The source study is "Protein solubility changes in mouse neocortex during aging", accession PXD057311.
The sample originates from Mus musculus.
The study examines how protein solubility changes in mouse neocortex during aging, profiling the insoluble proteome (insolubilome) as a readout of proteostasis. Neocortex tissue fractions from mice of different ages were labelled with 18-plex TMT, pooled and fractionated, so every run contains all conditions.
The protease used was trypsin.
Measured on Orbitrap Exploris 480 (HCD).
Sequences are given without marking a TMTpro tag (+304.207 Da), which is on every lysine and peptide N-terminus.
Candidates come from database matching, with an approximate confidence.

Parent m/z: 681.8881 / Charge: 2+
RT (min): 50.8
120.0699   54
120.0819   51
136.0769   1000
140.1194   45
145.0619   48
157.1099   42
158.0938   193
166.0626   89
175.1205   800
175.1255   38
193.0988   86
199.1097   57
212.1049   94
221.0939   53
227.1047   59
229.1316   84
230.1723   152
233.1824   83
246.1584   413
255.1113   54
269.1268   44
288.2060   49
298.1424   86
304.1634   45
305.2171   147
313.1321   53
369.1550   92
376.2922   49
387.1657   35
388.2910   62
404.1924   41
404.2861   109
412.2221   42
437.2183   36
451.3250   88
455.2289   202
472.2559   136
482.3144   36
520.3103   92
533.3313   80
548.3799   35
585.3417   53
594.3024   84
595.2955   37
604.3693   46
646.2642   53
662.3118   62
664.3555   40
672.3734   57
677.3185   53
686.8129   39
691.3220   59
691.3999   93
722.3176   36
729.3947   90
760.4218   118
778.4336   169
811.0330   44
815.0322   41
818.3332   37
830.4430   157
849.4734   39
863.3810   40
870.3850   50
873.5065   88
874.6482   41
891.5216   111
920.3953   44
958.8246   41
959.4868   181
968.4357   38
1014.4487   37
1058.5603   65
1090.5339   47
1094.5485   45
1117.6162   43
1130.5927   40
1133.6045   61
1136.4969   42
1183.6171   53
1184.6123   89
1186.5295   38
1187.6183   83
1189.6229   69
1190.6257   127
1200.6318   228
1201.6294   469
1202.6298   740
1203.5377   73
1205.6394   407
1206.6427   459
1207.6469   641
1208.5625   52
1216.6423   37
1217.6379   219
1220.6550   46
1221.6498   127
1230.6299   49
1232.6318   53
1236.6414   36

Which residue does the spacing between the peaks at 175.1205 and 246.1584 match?
The residue mass of alanine (A) is 71.0371, which matches the gap of 71.0379.

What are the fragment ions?
m/z 175.1205: y1+ +R
m/z 246.1584: y2+ +A
m/z 472.2559: y4+ +PE
m/z 585.3417: y5+ +L
m/z 672.3734: y6+ +S
m/z 830.4430: y8+ +AS
m/z 959.4868: y9+ +E
m/z 404.2861: b1+ +V
m/z 533.3313: b2+ +E
m/z 604.3693: b3+ +A
m/z 691.3999: b4+ +S
m/z 778.4336: b5+ +S
m/z 891.5216: b6+ +L
m/z 1117.6162: b8+ +PE
m/z 157.1099: y1-H2O+
m/z 158.0938: y1-NH3+
m/z 229.1316: y2-NH3+
m/z 455.2289: y4-NH3+
m/z 760.4218: b5-H2O+
m/z 873.5065: b6-H2O+
m/z 376.2922: a1+
m/z 298.1424: internal-PEA
m/z 305.2171: cleaved tag

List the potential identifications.
VEASSLPEAR
Conf.: 0.99

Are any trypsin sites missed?
None.